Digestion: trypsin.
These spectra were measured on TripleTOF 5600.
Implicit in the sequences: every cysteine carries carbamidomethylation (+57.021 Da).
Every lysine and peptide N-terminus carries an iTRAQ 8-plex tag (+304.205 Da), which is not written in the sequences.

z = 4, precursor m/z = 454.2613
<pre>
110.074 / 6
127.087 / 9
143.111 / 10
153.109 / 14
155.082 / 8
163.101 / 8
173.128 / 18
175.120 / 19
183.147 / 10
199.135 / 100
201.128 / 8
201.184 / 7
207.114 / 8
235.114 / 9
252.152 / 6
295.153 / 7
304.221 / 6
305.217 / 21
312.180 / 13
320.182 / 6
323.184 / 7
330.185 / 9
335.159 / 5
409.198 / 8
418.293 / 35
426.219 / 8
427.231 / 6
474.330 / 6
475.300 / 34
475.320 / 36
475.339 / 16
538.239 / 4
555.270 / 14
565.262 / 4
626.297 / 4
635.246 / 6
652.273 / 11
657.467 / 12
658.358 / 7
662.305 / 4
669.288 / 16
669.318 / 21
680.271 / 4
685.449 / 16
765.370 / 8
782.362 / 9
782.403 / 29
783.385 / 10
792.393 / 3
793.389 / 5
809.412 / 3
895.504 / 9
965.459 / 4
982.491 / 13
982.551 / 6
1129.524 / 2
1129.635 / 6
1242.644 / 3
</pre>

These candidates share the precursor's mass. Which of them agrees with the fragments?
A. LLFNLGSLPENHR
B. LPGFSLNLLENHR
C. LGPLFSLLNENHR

C, namely LGPLFSLLNENHR. In terms of matched b and y ions, the counts are 5 for A, 6 for B and 12 for C.

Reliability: almost certain, 99%
Peaks accounted for: 475.320 is b2 | 418.293 is b1 | 782.403 is y6 | 305.217 is intact tag | 669.318 is y5 | 175.120 is y1 | 685.449 is b4 | 555.270 is y4 | 312.180 is y2 | 982.491 is y8 | 657.467 is a4 | 652.273 is y5-NH3 | 409.198 is y3-NH3 | 426.219 is y3 | 765.370 is y6-NH3 | 295.153 is y2-NH3 | 110.074 is imm. H | 335.159 is y5++ | 538.239 is y4-NH3 | 1242.644 is y10